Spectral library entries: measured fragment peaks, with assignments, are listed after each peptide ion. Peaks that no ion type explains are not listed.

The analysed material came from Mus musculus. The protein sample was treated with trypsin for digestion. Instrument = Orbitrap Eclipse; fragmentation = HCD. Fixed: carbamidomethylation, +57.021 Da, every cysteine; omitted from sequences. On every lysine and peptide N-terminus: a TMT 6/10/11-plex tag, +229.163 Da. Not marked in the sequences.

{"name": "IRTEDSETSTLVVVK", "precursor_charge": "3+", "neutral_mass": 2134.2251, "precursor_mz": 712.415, "ms2": [[171.149,10,"int. VV-CO"],[187.144,7,"int. TL-CO"],[199.144,5,"int. VV"],[215.139,6,"int. TL"],[230.170,90,"whole tag"],[315.259,8,"a1"],[343.254,8,"b1"],[365.226,7,"b4^2"],[376.276,100,"y1"],[422.740,46,"b5^2"],[457.333,6,"y2-H2O"],[466.256,7,"b6^2"],[475.344,94,"y2"],[530.777,27,"b7^2"],[572.296,13,"b8-H2O^2"],[574.413,85,"y3"],[581.301,21,"b8^2"],[615.812,26,"b9-H2O^2"],[624.817,27,"b9^2"],[666.336,52,"b10-H2O^2"],[673.481,44,"y4"],[675.341,23,"b10^2"],[722.877,7,"b11-H2O^2"],[731.883,7,"b11^2"],[786.565,11,"y5"],[827.447,12,"b5-NH3"],[844.472,27,"b5"],[914.479,6,"b6-NH3"],[1032.551,10,"a7"],[1043.520,7,"b7-NH3"],[1060.547,14,"b7"],[1220.631,8,"a9"],[1230.615,6,"b9-H2O"],[1248.630,7,"b9"],[1321.678,21,"a10"],[1331.662,14,"b10-H2O"],[1349.674,11,"b10"],[1434.762,14,"a11"],[1462.757,6,"b11"]]}
Conf.: 99%

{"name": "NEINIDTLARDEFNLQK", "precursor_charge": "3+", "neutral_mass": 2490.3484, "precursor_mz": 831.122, "ms2": [[120.081,10,"immonium F"],[215.139,4,"int. TL"],[228.134,5,"int. IN"],[230.170,100,"whole tag"],[245.077,4,"int. DE"],[316.218,8,"a1"],[344.213,20,"b1"],[376.275,41,"y1"],[445.260,16,"a2"],[473.255,41,"b2"],[487.307,5,"y2-NH3"],[504.334,19,"y2"],[586.339,17,"b3"],[617.417,9,"y3"],[700.382,32,"b4"],[731.461,8,"y4"],[742.899,5,"b11^2"],[782.437,29,"y11^2"],[813.465,9,"b5"],[825.450,8,"p-NH3^3"],[878.529,11,"y5"],[928.492,34,"b6"],[937.974,5,"b14^2"],[953.512,5,"y14^2"],[1007.571,7,"y6"],[1010.056,5,"y15^2"],[1011.533,6,"b7-H2O"],[1029.540,10,"b7"],[1122.595,9,"y7"],[1142.621,4,"b8"],[1332.707,4,"y9-NH3"]]}
Conf.: 99%

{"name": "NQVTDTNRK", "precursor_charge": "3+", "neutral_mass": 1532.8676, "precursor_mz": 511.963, "ms2": [[217.082,4,"int. TD"],[230.170,100,"whole tag"],[315.200,4,"y3-NH3^2"],[316.218,8,"a1"],[323.714,4,"y3^2"],[344.213,27,"b1"],[374.237,61,"y4^2"],[376.276,34,"y1"],[444.277,14,"a2"],[472.272,61,"b2"],[482.275,4,"y6^2"],[515.350,10,"y2-NH3"],[543.345,8,"a3"],[571.340,22,"b3"],[595.838,5,"y8^2"],[629.393,13,"y3-NH3"],[672.388,7,"b4"],[730.440,9,"y4-NH3"],[747.467,5,"y4"],[770.388,4,"b5-NH3"],[787.414,40,"b5"],[845.467,6,"y5-NH3"],[888.462,3,"b6"],[946.515,9,"y6-NH3"],[963.541,8,"y6"],[1062.610,5,"y7"]]}
Conf.: 99%

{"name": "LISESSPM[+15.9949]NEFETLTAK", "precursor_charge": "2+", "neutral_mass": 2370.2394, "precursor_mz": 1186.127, "ms2": [[120.081,3,"immonium F"],[185.092,2,"int. SP"],[217.082,2,"int. SE"],[230.170,100,"whole tag"],[244.092,3,"int. NE"],[245.095,4,"int. PM[+15.9949]"],[277.118,2,"int. EF"],[315.259,30,"a1"],[343.254,50,"b1"],[359.138,2,"int. PM[+15.9949]N"],[376.275,25,"y1"],[391.161,2,"int. NEF"],[428.343,8,"a2"],[447.312,16,"y2"],[456.338,22,"b2"],[488.180,2,"int. PM[+15.9949]NE"],[515.375,4,"a3"],[525.359,2,"b3-H2O"],[543.370,14,"b3"],[548.360,16,"y3"],[644.417,9,"y4-NH3"],[654.402,4,"b4-H2O"],[661.444,8,"y4"],[672.412,19,"b4"],[731.450,4,"a5"],[741.434,4,"b5-H2O"],[759.444,14,"b5"],[762.491,9,"y5"],[818.481,7,"a6"],[828.465,8,"b6-H2O"],[846.475,13,"b6"],[891.533,3,"y6"],[1026.568,2,"b8-CH4SO"],[1038.602,3,"y7"],[1039.604,3,"y7 M+1"],[1269.650,2,"b10-CH4SO"]]}
Conf.: 99%